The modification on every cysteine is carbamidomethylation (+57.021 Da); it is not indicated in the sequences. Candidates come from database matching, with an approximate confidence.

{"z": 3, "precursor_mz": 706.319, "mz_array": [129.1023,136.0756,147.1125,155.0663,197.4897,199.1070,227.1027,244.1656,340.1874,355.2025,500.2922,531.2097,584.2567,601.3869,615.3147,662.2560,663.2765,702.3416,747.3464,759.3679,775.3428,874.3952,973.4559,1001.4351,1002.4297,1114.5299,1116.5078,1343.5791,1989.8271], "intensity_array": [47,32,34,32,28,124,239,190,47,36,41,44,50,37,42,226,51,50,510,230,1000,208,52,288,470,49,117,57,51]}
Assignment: DRDGSMLPELEDGSDQQPK
Assignment confidence: 99%
PTMs: none; Formula: C85H137N25O36S; Backbone bonds with an ion: 12 of 18; Precursor neutral mass: 2115.935 Da; Order not fixed by the main ion series: D1-S5, P8-E9
Matched peaks:
mz,ion
775.34,b7
747.35,a7
1001.44,b9
227.10,int(PE)
759.37,y7
662.26,b6
874.40,y8
244.17,y2
199.11,int(PE-CO)
1116.51,y10
702.34,y6
584.26,int(PELED)
1114.53,b10
129.10,y1-H2O
340.19,int(LPE)
531.21,b5
615.31,y5
500.29,y4
355.20,y3-NH3
147.11,y1

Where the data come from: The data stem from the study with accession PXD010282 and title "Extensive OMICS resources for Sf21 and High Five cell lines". Organisms in this study: Spodoptera frugiperda and Trichoplusia ni. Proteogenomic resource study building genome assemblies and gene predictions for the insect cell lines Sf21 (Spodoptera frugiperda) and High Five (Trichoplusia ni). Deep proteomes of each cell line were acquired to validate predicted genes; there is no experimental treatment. Experimental condition: strain: High Five; material: cells; extract: tryptic peptides, high pH reversed-phase prefractionated; method: MaxQuant Andromeda peak list, HCD FTMS. The proteins were cleaved with trypsin. Charge deconvolution was applied to those fragments whose charge was readable.